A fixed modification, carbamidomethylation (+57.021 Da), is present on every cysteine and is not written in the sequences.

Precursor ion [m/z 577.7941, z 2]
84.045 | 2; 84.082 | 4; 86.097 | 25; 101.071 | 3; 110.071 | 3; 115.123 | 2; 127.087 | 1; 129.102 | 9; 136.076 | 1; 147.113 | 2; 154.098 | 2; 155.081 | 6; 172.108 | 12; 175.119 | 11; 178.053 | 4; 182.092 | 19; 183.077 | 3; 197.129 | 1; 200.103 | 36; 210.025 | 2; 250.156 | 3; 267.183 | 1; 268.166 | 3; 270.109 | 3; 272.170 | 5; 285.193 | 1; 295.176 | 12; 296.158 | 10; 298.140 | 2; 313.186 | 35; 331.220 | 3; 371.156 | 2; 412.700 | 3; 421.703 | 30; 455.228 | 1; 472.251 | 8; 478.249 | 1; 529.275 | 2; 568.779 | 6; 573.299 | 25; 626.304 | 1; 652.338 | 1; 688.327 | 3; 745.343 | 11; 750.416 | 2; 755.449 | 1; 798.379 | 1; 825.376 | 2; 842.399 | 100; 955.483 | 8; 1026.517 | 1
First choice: QAIPGDTPAER [0.99]
Elemental formula: C48H79N15O18 | Theoretical neutral mass: 1153.5728 Da | Mass error: +0.8 ppm | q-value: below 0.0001 | Protein's organism: Amycolatopsis mediterranei
Ion assignments: E-H2O immonium = 84.05, L/I immonium = 86.10, a1 = 101.07, int(PG-CO) = 127.09, int(PG) = 155.08, a2 = 172.11, y1 = 175.12, b2-H2O = 182.09, b2-NH3 = 183.08, b2 = 200.10, int(IPG) = 268.17, int(PGD) = 270.11, a3 = 285.19, b3-H2O = 295.18, b3-NH3 = 296.16, int(PAE) = 298.14, b3 = 313.19, int(PGDT) = 371.16, y8-H2O++ = 412.70, y8++ = 421.70, y4-NH3 = 455.23, y4 = 472.25, y9++ = 478.25, y5 = 573.30, y6 = 688.33, y7 = 745.34, y8-NH3 = 825.38, y8 = 842.40, y9 = 955.48, y10 = 1026.52

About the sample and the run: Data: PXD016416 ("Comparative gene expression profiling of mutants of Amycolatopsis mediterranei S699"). The sample is from Amycolatopsis mediterranei S699. Recorded for this sample: material: cells. Peptides were generated by digestion with trypsin. Instrument | Q Exactive.